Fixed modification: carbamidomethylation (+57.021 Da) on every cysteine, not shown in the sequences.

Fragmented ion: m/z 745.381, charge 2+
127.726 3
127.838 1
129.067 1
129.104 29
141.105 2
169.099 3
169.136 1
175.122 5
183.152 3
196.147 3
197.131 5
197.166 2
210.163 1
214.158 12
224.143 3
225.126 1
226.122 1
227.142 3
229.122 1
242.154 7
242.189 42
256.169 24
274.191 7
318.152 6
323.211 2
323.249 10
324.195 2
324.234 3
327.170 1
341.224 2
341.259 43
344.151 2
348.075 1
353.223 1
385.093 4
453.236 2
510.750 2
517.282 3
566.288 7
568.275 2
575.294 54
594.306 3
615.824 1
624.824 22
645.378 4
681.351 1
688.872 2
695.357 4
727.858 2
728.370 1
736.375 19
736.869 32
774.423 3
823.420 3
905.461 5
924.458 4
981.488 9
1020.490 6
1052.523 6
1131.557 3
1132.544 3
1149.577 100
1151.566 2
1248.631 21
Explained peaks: {"175.122": "y1", "214.158": "a2", "224.143": "b2-H2O", "225.126": "b2-NH3", "242.154": "b2", "274.191": "y2", "323.211": "b3-H2O", "324.195": "b3-NH3", "341.224": "b3", "344.151": "int. VED", "453.236": "y7^2", "510.750": "y8^2", "517.282": "y4", "568.275": "b5-NH3", "645.378": "y5", "681.351": "y11^2", "736.375": "parent-H2O^2", "736.869": "parent-NH3^2", "774.423": "y6", "905.461": "y7", "1020.490": "y8"}
Peptide: QIVEDMEKNEVR
Match confidence: secure
Modified residues: none
Share of listed intensity explained: 22%
Bond coverage: 10 of 11
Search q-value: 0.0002
Observed mass: 1488.747 Da
Order not shown by the fragments: N9-E10
Probably co-isolated: LKVPAGTQTGTNFR, 2+, precursor 745.42. Ions: b2 242.189, b3 341.259, y5 594.306, y6 695.357, y7 823.420, y9 981.488, y10 1052.523, y11 1149.577

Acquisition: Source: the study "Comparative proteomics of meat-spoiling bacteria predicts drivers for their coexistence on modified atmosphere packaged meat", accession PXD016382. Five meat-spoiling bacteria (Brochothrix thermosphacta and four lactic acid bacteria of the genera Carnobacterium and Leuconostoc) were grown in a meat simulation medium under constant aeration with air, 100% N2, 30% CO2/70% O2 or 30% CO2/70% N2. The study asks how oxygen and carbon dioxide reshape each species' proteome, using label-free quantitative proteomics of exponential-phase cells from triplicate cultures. Enzymatic digestion was performed using trypsin. Run on Q Exactive HF-X, fragmented with HCD.